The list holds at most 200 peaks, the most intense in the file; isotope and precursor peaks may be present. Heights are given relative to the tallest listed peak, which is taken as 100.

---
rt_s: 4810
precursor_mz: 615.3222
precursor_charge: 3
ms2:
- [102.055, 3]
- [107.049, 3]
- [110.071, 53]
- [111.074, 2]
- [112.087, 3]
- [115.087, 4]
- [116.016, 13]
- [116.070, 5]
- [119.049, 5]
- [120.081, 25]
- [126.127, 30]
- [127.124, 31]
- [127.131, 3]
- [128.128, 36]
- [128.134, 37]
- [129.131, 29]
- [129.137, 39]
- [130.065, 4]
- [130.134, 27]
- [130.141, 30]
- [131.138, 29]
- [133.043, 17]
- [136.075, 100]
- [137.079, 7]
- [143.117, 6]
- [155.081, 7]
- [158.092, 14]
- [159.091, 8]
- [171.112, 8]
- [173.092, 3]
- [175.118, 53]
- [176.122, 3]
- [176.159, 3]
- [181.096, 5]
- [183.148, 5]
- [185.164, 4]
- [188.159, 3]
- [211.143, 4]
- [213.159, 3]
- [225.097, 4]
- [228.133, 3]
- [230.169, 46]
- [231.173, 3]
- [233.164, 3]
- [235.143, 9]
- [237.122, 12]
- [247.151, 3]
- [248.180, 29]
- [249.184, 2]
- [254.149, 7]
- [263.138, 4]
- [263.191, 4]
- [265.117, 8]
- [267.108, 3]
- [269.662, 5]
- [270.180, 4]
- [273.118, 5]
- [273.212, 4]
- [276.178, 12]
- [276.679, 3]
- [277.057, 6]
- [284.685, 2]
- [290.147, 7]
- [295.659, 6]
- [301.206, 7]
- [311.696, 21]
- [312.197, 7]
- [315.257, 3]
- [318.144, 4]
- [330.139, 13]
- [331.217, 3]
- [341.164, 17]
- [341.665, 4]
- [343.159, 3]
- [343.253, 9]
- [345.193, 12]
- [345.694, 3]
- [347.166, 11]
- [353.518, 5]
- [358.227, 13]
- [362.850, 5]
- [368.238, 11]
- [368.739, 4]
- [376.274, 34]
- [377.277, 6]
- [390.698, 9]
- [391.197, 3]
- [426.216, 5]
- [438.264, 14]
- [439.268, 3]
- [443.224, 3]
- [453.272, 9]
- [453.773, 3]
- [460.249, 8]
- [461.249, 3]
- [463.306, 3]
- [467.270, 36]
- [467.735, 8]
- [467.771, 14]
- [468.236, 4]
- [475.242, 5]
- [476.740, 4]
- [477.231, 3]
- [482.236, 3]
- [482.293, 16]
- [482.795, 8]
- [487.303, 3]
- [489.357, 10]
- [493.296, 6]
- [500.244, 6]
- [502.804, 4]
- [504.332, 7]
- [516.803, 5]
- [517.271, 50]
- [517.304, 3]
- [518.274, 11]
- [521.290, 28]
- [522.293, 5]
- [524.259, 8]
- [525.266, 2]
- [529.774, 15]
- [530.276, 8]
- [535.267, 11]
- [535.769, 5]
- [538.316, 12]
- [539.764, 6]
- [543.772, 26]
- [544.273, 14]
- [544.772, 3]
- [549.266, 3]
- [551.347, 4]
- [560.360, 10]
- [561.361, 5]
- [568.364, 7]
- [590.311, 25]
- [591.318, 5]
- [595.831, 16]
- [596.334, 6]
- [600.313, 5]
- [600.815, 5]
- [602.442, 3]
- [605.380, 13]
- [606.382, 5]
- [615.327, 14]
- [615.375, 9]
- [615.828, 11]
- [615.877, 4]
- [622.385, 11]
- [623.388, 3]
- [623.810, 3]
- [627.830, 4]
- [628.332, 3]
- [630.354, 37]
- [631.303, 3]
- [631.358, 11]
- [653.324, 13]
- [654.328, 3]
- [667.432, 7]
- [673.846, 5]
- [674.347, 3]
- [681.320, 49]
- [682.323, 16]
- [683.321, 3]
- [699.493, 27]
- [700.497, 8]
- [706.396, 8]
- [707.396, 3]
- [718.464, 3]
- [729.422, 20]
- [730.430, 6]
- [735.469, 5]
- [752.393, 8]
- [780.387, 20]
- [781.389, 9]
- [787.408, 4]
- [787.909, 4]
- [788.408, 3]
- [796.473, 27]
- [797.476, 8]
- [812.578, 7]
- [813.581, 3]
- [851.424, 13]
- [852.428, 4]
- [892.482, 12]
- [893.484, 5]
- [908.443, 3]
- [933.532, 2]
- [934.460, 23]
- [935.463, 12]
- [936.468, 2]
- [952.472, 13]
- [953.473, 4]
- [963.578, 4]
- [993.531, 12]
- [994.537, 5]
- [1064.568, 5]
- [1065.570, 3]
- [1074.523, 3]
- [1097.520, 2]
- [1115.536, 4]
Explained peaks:
175.118  y1 +R
290.147  y2 +D
347.166  y3 +G
460.249  y4 +I
517.271  y5 +G
630.354  y6 +L
729.422  y7 +V
892.482  y8 +Y
993.531  y9 +T
1064.568  y10 +A
301.206  b1 +[+229.1629]-A
358.227  b2 +G
521.290  b3 +Y
681.320  b4 +C[+57.0215]
780.387  b5 +V
851.424  b6 +A
952.472  b7 +T
1115.536  b8 +Y
158.092  y1-NH3
273.118  y2-NH3
330.139  y3-NH3
443.224  y4-NH3
500.244  y5-NH3
934.460  b7-H2O
1097.520  b8-H2O
273.212  a1
493.296  a3
653.324  a4
752.393  a5
228.133  int. GIG
270.180  int. VLG
343.159  int. GIGD
112.087  R-NH3 immonium
133.043  C(cam) immonium
136.075  Y immonium
230.169  cleaved tag
126.127  reporter
127.124  reporter
127.131  reporter
128.128  reporter
128.134  reporter
129.131  reporter
129.137  reporter
130.134  reporter
130.141  reporter
131.138  reporter
137.079  Y immonium iso1
176.122  y1 iso1
231.173  cleaved tag iso1
461.249  y4 iso1
518.274  y5 iso1
522.293  b3 iso1
631.358  y6 iso1
654.328  a4 iso1
682.323  b4 iso1
683.321  b4 iso2
730.430  y7 iso1
781.389  b5 iso1
852.428  b6 iso1
893.484  y8 iso1
935.463  b7-H2O iso1
936.468  b7-H2O iso2
953.473  b7 iso1
994.537  y9 iso1
1065.570  y10 iso1
Match: [+229.1629]-AGYC[+57.0215]VATYVLGIGDR (confidence 99%)
Modified residues: a TMT 6/10/11-plex tag on the N-terminus and carbamidomethylation on C4
Chemical formula: C79[13C]4H131N20[15N]O24S
Monoisotopic mass: 1842.9501 Da
Bond coverage: 14 of 14
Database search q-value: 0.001
Precursor neutral mass: 1842.945 Da
Termini: one end was not made by the enzyme

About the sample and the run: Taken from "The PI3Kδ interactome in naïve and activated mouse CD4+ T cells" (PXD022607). Taxon: Mus musculus. Conditions of this sample: material: CD4+ T cell blasts; extract: streptavidin affinity purification; mixed: p110δ-AviTag vs control pull-down, unstimulated vs TCR-stimulated. The digesting enzyme was trypsin. Mass spectrometer: Q Exactive Plus. Fragmentation method: HCD.